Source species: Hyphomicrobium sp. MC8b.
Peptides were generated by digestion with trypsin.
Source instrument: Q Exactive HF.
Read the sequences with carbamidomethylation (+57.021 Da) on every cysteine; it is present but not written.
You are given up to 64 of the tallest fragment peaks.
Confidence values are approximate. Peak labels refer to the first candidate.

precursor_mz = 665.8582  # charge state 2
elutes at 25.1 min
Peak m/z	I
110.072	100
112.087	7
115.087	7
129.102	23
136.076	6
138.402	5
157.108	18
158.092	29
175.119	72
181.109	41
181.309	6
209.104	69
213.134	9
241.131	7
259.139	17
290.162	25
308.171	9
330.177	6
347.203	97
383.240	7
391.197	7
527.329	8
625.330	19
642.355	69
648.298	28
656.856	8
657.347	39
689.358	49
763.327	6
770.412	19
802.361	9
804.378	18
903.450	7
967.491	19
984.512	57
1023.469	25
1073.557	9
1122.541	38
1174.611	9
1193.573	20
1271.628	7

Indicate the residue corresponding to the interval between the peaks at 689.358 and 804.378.
Gap: 115.020 | Match: aspartate (D) | Residue mass: 115.027

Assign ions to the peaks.
y1: 175.12
y3: 347.20
y6: 689.36
y7: 804.38
y8: 903.45
y10: 1073.56
y11: 1174.61
b5: 527.33
b6: 642.36
b7: 770.41
b9: 984.51
y1-H2O: 157.11
y1-NH3: 158.09
y2-NH3: 259.14
y3-NH3: 330.18
b2-NH3: 241.13
b6-NH3: 625.33
b9-NH3: 967.49
parent-H2O^2: 656.86
parent-NH3^2: 657.35
imm R-NH3: 112.09

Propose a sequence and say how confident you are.
RTGIVDQVDATR [high, 99%]
Looks chimeric with: HAVFIDQETDR [z=2] - b2 209.10, b3 308.17, y5 648.30, y8 1023.47, y9 1122.54, y10 1193.57